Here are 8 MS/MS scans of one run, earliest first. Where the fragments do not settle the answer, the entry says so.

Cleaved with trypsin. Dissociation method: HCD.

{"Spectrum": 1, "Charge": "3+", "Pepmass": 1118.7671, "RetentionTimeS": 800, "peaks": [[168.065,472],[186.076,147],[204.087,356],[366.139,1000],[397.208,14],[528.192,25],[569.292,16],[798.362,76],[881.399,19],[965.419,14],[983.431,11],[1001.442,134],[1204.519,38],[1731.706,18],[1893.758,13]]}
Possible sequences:
- N[+2555.9254]DTASYK, 90%
Assigned peaks: 168.065 = ox HexNAc-2H2O, 186.076 = ox HexNAc-H2O, 204.087 = ox HexNAc, 366.139 = ox HexHexNAc, 397.208 = y(3), 528.192 = ox Hex2HexNAc, 569.292 = y(5), 798.362 = Y0, 1001.442 = Y1, 1204.519 = Y2

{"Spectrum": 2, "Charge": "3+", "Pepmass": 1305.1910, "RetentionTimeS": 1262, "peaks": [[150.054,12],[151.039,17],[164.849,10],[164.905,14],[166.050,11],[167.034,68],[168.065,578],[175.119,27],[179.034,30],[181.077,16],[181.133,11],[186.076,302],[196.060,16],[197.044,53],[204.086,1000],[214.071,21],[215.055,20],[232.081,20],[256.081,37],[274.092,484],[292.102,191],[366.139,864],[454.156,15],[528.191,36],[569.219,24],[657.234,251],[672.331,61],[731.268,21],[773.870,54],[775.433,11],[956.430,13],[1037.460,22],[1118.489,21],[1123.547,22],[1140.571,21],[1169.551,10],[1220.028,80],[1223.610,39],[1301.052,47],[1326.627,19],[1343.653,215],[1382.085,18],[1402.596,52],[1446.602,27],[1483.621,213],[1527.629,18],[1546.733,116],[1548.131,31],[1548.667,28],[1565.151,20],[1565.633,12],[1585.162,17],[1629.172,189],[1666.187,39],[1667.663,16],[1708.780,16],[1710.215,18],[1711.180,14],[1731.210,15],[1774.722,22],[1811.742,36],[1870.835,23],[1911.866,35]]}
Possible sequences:
- NN[+2772.9840]HTASILDR, 90%
Assigned peaks: 168.065 = ox HexNAc-2H2O, 175.119 = y(1), 186.076 = ox HexNAc-H2O, 204.086 = ox HexNAc, 274.092 = ox NeuAc-H2O, 292.102 = ox NeuAc, 366.139 = ox HexHexNAc, 528.191 = ox Hex2HexNAc, 657.234 = ox HexHexNAcNeuAc, 672.331 = Y1(2+), 773.870 = Y2(2+), 775.433 = y(7), 1140.571 = Y0, 1343.653 = Y1, 1546.733 = Y2, 1708.780 = Y3, 1870.835 = Y4

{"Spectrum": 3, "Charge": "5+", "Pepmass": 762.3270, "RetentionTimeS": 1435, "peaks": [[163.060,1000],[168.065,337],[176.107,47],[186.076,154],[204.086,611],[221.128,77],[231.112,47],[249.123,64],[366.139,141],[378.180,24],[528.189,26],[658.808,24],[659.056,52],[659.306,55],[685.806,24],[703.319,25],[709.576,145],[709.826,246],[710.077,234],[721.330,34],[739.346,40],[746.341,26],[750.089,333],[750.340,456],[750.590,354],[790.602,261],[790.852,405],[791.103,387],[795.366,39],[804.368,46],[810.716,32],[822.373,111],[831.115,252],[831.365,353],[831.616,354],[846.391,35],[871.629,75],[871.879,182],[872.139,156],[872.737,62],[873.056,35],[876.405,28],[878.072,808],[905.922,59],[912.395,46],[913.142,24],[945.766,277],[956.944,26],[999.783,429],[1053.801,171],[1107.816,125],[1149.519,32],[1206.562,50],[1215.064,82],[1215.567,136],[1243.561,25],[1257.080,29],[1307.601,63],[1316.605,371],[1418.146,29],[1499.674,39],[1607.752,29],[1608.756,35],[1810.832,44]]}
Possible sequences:
- FTFTSHTPGEHQIC[+57.0215]LHSN[+1378.4757]STK, 90%
Assigned peaks: 168.065 = ox HexNAc-2H2O, 186.076 = ox HexNAc-H2O, 204.086 = ox HexNAc, 221.128 = a(2), 231.112 = b(2)-H2O, 249.123 = b(2), 366.139 = ox HexHexNAc, 378.180 = b(3)-H2O, 528.189 = ox Hex2HexNAc, 658.808 = Y1(4+), 659.056 = Y1(4+) 13C, 659.306 = Y1(4+) 13C2, 685.806 = b(12)(2+), 703.319 = b(6)-H2O, 709.576 = Y2(4+), 709.826 = Y2(4+) 13C, 710.077 = Y2(4+) 13C2, 721.330 = b(6), 750.089 = Y3(4+), 750.340 = Y3(4+) 13C, 750.590 = Y3(4+) 13C2, 790.602 = Y4(4+), 790.852 = Y4(4+) 13C, 791.103 = Y4(4+) 13C2, 795.366 = y(14)-H2O(2+), 822.373 = b(7), 831.115 = Y5(4+), 831.365 = Y5(4+) 13C, 831.616 = Y5(4+) 13C2, 846.391 = y(15)-NH3(2+), 878.072 = Y1(3+), 945.766 = Y2(3+), 999.783 = Y3(3+), 1053.801 = Y4(3+), 1107.816 = Y5(3+), 1215.064 = Y0(2+), 1215.567 = Y0(2+) 13C, 1307.601 = y(11)-NH3, 1316.605 = Y1(2+), 1418.146 = Y2(2+), 1607.752 = y(14), 1608.756 = y(14) 13C

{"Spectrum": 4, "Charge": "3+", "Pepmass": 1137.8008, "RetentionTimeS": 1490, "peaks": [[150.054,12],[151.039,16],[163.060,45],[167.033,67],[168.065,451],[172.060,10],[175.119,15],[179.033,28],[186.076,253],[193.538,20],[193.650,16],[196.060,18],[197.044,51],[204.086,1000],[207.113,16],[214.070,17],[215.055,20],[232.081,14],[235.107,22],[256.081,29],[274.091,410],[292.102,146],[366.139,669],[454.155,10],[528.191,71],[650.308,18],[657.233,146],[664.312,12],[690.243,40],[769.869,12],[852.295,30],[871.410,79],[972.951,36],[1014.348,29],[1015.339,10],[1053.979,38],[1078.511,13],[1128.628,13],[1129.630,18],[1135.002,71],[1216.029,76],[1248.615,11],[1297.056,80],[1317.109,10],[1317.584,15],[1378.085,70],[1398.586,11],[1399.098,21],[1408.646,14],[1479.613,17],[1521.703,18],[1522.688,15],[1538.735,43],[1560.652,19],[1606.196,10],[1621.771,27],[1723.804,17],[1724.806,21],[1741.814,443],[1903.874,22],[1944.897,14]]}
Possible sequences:
- AYVC[+57.0215]GIQNSVSAN[+1872.6505]R, 90%
Assigned peaks: 168.065 = ox HexNAc-2H2O, 175.119 = y(1), 186.076 = ox HexNAc-H2O, 204.086 = ox HexNAc, 207.113 = a(2), 235.107 = b(2), 274.091 = ox NeuAc-H2O, 292.102 = ox NeuAc, 366.139 = ox HexHexNAc, 528.191 = ox Hex2HexNAc, 657.233 = ox HexHexNAcNeuAc, 664.312 = b(6), 769.869 = Y0(2+), 871.410 = Y1(2+), 972.951 = Y2(2+), 1053.979 = Y3(2+), 1135.002 = Y4(2+), 1216.029 = Y5(2+), 1538.735 = Y0, 1741.814 = Y1, 1944.897 = Y2

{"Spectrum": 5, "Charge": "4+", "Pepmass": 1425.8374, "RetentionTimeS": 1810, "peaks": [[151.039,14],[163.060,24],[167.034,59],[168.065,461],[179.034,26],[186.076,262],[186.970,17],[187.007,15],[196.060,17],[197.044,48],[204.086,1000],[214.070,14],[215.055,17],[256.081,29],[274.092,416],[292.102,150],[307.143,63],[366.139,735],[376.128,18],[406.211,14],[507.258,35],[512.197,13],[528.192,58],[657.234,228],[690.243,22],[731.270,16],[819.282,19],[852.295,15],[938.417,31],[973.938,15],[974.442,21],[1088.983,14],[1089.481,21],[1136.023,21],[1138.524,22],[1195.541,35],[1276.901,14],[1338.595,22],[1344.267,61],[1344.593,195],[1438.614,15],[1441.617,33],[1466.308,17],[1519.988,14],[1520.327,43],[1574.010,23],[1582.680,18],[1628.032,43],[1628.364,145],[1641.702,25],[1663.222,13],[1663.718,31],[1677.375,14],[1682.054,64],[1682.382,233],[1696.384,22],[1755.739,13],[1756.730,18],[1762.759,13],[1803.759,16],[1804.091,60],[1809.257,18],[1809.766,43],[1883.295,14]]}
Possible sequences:
- C[+57.0215]SQKPVTHC[+57.0215]VEDGTYLATEVNPADTC[+57.0215]C[+57.0215]NITVC[+57.0215]K, glycosylated (about 1873 Da of glycan, composition uncertain), 90%
Assigned peaks: 168.065 = ox HexNAc-2H2O, 186.076 = ox HexNAc-H2O, 204.086 = ox HexNAc, 274.092 = ox NeuAc-H2O, 292.102 = ox NeuAc, 307.143 = y(2), 366.139 = ox HexHexNAc, 376.128 = b(3), 406.211 = y(3), 507.258 = y(4), 528.192 = ox Hex2HexNAc, 657.234 = ox HexHexNAcNeuAc, 938.417 = b(16)(2+), 973.938 = b(17)(2+), 974.442 = b(17)(2+) 13C, 1088.983 = b(19)(2+), 1089.481 = b(19)(2+) 13C, 1138.524 = b(20)(2+), 1195.541 = b(21)(2+), 1344.267 = Y1(3+), 1344.593 = Y1(3+) 13C, 1438.614 = y(12), 1441.617 = b(12), 1519.988 = Y4(3+), 1520.327 = Y4(3+) 13C, 1574.010 = Y5(3+), 1762.759 = b(15)

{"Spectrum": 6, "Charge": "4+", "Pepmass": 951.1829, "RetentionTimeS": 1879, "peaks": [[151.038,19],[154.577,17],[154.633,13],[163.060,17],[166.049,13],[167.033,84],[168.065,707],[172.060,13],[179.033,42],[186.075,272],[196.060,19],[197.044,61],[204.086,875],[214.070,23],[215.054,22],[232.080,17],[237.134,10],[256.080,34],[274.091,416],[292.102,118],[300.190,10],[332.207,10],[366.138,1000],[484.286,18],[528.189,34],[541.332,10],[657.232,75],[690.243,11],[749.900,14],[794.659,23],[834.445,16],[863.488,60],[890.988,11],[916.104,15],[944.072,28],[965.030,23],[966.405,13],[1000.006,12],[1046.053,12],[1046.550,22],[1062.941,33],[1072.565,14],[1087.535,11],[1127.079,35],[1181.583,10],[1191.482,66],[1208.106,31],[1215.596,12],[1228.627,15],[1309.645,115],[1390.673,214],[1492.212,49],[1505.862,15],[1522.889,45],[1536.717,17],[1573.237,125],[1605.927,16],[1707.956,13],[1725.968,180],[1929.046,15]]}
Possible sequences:
- VVTVAALGTN[+2278.8092]ISIHK, 90%
Assigned peaks: 168.065 = ox HexNAc-2H2O, 186.075 = ox HexNAc-H2O, 204.086 = ox HexNAc, 274.091 = ox NeuAc-H2O, 292.102 = ox NeuAc, 300.190 = b(3), 366.138 = ox HexHexNAc, 484.286 = y(4), 528.189 = ox Hex2HexNAc, 541.332 = b(6), 657.232 = ox HexHexNAcNeuAc, 863.488 = Y1(2+), 965.030 = Y2(2+), 1046.053 = Y3(2+), 1046.550 = Y3(2+) 13C, 1127.079 = Y4(2+), 1208.106 = Y5(2+), 1522.889 = Y0, 1725.968 = Y1, 1929.046 = Y2

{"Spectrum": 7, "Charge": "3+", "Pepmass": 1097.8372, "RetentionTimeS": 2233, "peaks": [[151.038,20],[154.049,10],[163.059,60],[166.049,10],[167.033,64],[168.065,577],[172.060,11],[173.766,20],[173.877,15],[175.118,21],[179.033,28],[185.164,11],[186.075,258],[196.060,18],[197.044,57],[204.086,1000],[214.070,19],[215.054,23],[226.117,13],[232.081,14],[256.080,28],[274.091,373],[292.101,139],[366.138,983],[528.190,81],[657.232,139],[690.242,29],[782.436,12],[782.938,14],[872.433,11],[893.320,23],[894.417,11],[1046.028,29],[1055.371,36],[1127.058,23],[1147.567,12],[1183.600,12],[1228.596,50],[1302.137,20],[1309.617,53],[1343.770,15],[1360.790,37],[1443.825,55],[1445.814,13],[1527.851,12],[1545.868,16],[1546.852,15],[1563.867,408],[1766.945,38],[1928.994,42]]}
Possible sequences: unidentified

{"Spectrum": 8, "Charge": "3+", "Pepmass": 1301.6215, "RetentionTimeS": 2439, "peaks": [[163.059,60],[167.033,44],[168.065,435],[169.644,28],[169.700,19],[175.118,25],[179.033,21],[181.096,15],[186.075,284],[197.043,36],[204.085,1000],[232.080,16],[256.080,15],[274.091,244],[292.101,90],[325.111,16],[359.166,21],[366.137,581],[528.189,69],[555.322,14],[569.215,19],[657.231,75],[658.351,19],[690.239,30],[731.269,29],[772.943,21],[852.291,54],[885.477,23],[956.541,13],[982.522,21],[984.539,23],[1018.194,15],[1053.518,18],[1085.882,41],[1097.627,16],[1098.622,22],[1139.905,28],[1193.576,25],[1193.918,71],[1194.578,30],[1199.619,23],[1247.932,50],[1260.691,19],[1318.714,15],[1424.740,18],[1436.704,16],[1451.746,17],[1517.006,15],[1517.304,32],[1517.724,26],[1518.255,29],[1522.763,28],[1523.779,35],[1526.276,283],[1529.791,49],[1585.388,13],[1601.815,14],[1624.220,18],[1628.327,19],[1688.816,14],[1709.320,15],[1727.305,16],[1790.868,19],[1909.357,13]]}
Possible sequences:
- RSDSVILNVLYGPDAPTISPLNTSYR plus an N-glycan near 1054 Da; its composition is open, 90%
Assigned peaks: 168.065 = ox HexNAc-2H2O, 175.118 = y(1), 186.075 = ox HexNAc-H2O, 204.085 = ox HexNAc, 359.166 = b(3), 366.137 = ox HexHexNAc, 528.189 = ox Hex2HexNAc, 658.351 = b(6), 885.477 = b(8), 984.539 = b(9), 1097.627 = b(10), 1098.622 = b(10) 13C, 1193.576 = Y4(3+), 1193.918 = Y4(3+) 13C, 1260.691 = b(11), 1424.740 = Y0(2+), 1526.276 = Y1(2+), 1529.791 = b(14)